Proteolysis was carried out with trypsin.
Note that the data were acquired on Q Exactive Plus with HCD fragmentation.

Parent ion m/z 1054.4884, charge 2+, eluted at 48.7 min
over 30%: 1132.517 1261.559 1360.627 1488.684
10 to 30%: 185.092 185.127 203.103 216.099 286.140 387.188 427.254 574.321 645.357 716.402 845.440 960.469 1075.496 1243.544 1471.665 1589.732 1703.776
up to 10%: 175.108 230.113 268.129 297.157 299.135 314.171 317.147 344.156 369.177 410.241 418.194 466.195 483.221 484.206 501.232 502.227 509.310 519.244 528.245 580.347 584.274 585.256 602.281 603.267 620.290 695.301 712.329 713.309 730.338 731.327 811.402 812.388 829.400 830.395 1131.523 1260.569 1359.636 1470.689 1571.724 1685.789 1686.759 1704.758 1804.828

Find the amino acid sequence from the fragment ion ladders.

Precursor: m/z 1054.4884; charge: 2+; neutral mass: 2106.962 Da.

Take water plus a proton (19.018) as the start and read the y series from the C-terminus:
y1 185.127: +166.109 = R(+10.01)
y2 314.171: +129.044 = E
y3 427.254: +113.083 = L/I
y4 574.321: +147.067 = F
y5 645.357: +71.036 = A
y6 716.402: +71.045 = A
y7 845.440: +129.038 = E
y8 960.469: +115.029 = D
y9 1075.496: +115.027 = D
y10 1132.517: +57.021 = G
y11 1261.559: +129.042 = E
y12 1360.627: +99.068 = V
y13 1488.684: +128.057 = Q
y14 1589.732: +101.048 = T
y15 1703.776: +114.044 = N
y16 1804.828: +101.052 = T
Spacing between the final y ion and MH+: 303.14 = possibly M(+15.99) + R

b ladder, read from the N-terminal end, beginning with a proton (1.007):
b2 203.103: +202.096 = possibly A + M, or C + V, or T + T
b ion 519.244: +316.141 = residues left unassigned
b ion 620.290: +101.046 = T

The complement of y 1804.828 lies 101.05 from b 203.103: T

That gives <202.096>TTNTQVEGDDEAAFLER(+10.01); these steps do not settle the rest. Any L could be I.

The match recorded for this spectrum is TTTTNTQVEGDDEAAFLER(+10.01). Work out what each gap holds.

The gap of 202.096 is TT, calculated 202.095.
Its calculated mass is 2106.958 Da, and the precursor gives 2106.962.

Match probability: 0.99
Peak annotations: 175.108 [a2], 185.092 [b2-H2O], 185.127 [y1], 203.103 [b2], 216.099 [int TN], 230.113 [int TQ], 286.140 [b3-H2O], 299.135 [int TTN-H2O], 314.171 [y2], 317.147 [int TTN], 344.156 [int NTQ], 387.188 [b4-H2O], 418.194 [int TTTN], 427.254 [y3], 501.232 [b5-H2O], 519.244 [b5], 574.321 [y4], 602.281 [b6-H2O], 603.267 [b6-NH3], 620.290 [b6], 645.357 [y5], 716.402 [y6], 730.338 [b7-H2O], 731.327 [b7-NH3], 829.400 [b8-H2O], 830.395 [b8-NH3], 845.440 [y7], 960.469 [y8], 1075.496 [y9], 1132.517 [y10], 1243.544 [y11-H2O], 1261.559 [y11], 1360.627 [y12], 1471.665 [y13-NH3], 1488.684 [y13], 1571.724 [y14-H2O], 1589.732 [y14], 1686.759 [y15-NH3], 1703.776 [y15], 1804.828 [y16]